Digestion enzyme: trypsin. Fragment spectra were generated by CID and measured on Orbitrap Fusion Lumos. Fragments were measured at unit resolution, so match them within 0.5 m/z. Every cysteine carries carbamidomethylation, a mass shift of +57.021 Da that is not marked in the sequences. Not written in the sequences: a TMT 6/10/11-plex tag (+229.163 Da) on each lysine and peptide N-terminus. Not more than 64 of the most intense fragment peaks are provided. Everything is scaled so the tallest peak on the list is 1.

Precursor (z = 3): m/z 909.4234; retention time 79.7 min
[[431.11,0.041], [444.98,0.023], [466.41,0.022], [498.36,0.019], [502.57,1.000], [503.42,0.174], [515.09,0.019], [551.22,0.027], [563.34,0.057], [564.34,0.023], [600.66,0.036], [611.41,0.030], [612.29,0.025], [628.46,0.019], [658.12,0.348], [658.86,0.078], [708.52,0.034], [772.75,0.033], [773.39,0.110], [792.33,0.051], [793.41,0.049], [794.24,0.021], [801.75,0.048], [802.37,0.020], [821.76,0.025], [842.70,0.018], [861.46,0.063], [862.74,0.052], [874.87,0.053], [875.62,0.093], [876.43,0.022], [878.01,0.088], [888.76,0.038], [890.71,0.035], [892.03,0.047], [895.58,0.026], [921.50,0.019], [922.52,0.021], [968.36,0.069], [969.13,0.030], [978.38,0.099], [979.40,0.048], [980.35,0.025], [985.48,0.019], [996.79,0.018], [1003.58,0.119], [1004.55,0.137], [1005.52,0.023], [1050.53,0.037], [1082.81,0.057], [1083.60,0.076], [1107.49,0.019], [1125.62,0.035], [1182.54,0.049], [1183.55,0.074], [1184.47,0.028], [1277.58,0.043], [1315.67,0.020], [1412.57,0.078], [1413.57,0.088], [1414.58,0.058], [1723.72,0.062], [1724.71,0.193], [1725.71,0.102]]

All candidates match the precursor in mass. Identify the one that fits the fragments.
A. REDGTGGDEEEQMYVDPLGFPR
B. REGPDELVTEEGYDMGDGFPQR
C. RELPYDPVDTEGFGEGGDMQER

Option C: RELPYDPVDTEGFGEGGDMQER.

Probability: 99%
Assigned peaks:
792.33: y7
978.38: y9
1412.57: y13
1723.72: y16
628.46: b3
1003.58: b6
502.57: b6++
658.12: b9++
773.39: b11++
874.87: b13++
611.41: b3-NH3
1083.60: b7-NH3
979.40: y9 isotope